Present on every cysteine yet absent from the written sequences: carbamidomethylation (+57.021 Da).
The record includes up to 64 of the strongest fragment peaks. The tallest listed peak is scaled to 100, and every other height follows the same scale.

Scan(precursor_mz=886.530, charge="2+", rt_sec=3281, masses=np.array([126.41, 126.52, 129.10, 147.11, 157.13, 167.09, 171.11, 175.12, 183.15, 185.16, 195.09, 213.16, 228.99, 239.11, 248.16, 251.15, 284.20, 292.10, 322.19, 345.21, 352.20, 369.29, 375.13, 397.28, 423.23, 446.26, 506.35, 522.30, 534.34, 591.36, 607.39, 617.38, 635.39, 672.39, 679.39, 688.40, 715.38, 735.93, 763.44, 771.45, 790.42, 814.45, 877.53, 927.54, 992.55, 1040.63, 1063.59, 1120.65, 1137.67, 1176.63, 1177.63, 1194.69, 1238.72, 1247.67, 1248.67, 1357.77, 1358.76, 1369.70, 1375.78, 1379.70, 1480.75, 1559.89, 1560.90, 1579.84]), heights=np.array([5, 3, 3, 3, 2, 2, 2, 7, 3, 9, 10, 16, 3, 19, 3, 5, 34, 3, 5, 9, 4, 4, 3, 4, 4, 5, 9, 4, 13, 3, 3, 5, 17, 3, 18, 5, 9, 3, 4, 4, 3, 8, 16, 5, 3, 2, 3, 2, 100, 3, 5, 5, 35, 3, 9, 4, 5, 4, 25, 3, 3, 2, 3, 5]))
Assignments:
mz,ion
175.12,y1 +R
715.38,y7
814.45,y8 +V
927.54,y9 +L
1040.63,y10 +L
1137.67,y11 +P
1238.72,y12 +T
1375.78,y13 +H
688.40,y13^2+
1559.89,y15 +AI
213.16,b2 +VI
284.20,b3 +A
397.28,b4 +I
534.34,b5 +H
635.39,b6 +T
1120.65,y11-NH3
1357.77,y13-H2O
1358.76,y13-NH3
679.39,y13-H2O^2+
735.93,y14-H2O^2+
771.45,y15-H2O^2+
617.38,b6-H2O
185.16,a2
369.29,a4
506.35,a5
607.39,a6
877.53,precursor-H2O^2+
171.11,internal GL
239.11,internal HT
251.15,internal IH
322.19,internal AIH
352.20,internal IHT
423.23,internal AIHT
1560.90,y15 isotope
Putative peptide: VIAIHTPLLVGLQGGQR
Probability correct: 99%
Alternative assignments: none close
PTMs: none
Monoisotopic mass: 1771.0468 Da
Explained intensity: 77%
Bonds covered: 10 of 16
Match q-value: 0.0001
Order not fixed by the main ion series: V1-I2, G11-Q16

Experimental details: Sample details: organism: Metallosphaera javensis; material: whole cells; treatment: none (host monoculture). The sample was digested using trypsin. The fragmentation method was HCD, and the measurements were made on Orbitrap Exploris 480.